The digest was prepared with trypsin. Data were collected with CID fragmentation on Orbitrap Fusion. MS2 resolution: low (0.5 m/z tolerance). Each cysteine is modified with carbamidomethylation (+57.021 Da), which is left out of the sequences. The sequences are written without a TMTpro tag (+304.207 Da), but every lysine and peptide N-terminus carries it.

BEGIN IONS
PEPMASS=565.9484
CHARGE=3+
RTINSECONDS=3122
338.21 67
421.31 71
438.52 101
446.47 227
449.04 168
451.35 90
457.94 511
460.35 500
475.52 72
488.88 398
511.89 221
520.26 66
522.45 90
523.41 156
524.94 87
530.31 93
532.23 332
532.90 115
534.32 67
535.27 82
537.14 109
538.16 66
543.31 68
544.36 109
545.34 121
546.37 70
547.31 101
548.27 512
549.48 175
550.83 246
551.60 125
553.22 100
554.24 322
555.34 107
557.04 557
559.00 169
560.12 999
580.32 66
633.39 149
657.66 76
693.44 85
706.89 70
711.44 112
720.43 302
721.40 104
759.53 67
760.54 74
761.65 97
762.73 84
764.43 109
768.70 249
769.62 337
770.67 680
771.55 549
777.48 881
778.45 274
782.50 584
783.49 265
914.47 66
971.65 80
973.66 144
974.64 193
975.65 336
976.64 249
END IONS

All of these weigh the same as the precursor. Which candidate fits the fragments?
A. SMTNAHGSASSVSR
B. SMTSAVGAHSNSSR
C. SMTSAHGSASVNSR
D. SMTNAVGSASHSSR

(C)

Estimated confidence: very high, 99%
Matched peaks: 457.94 is y9++ | 460.35 is b6++ | 475.52 is y4 | 488.88 is b7++ | 523.41 is b2 | 532.23 is b8++ | 537.14 is y11++ | 544.36 is y5-H2O | 545.34 is y5-NH3 | 559.00 is b9-H2O++ | 560.12 is precursor-H2O+++ | 633.39 is y6 | 693.44 is b4-H2O | 711.44 is b4 | 720.43 is y7 | 721.40 is y7 13C | 759.53 is y8-H2O | 761.65 is b13++ | 764.43 is b5-H2O | 777.48 is y8 | 778.45 is y8 13C | 782.50 is b5 | 783.49 is b5 13C | 914.47 is y9